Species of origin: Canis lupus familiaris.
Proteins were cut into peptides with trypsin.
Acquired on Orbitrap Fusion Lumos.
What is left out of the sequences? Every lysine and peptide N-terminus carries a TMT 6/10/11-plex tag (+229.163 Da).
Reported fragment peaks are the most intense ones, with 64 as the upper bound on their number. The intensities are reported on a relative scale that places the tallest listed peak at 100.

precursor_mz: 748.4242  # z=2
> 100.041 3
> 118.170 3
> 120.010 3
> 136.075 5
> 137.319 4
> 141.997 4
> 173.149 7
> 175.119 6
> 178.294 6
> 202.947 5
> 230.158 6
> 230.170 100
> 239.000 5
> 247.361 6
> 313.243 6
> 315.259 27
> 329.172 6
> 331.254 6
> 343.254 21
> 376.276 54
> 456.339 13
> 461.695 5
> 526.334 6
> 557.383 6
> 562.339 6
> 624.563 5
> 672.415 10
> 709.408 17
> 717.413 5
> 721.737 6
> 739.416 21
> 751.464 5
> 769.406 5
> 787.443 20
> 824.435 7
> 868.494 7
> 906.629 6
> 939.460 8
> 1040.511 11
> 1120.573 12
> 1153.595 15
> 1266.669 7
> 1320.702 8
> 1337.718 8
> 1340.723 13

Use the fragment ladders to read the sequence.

Precursor m/z 748.4242, charge 2+, neutral mass 1494.834 Da.

From a start of water plus a proton (19.018), the y ions read from the C-terminal end:
y1 376.276: +357.258 = K(+229.16)
y(n) 562.339: +186.063 = tentatively W, or A + D, or E + G, order unknown
y(n) 709.408: +147.069 = F
y(n) 824.435: +115.027 = D
y(n) 939.460: +115.025 = D
y(n) 1040.511: +101.051 = T
y(n) 1153.595: +113.084 = L/I
Between the last y ion and the whole peptide (MH+): 342.25 = L/I with the terminal +229.16

The b series is read from the N-terminus and starts from a proton (1.007):
b1 343.254: +342.247 = L/I with the terminal +229.16
b2 456.339: +113.085 = L/I
b3 557.383: +101.044 = T
b4 672.415: +115.032 = D
b5 787.443: +115.028 = D
b(n) 1120.573: +333.130 = tentatively F + W, or M(+15.99) + W, order unknown
Between the last b ion and the whole peptide (MH+ - H2O): 357.26 = K(+229.16)

Sequence with mass gaps: LLTDDF<186.063>K. Read L as L or I.

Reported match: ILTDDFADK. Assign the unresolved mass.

AD accounts for the 186.063 gap (calc. 186.064).
Total: 1494.834 Da calculated, 1494.834 Da from the precursor.

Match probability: 99%
Marked peaks: 230.170 intact tag, 376.276 y1, 315.259 a1, 343.254 b1, 739.416 precursor-H2O^2, 787.443 b5, 709.408 y4, 1153.595 y8, 456.339 b2, 1120.573 b8, 1040.511 y7, 672.415 b4, 939.460 y6, 824.435 y5, 562.339 y3, 557.383 b3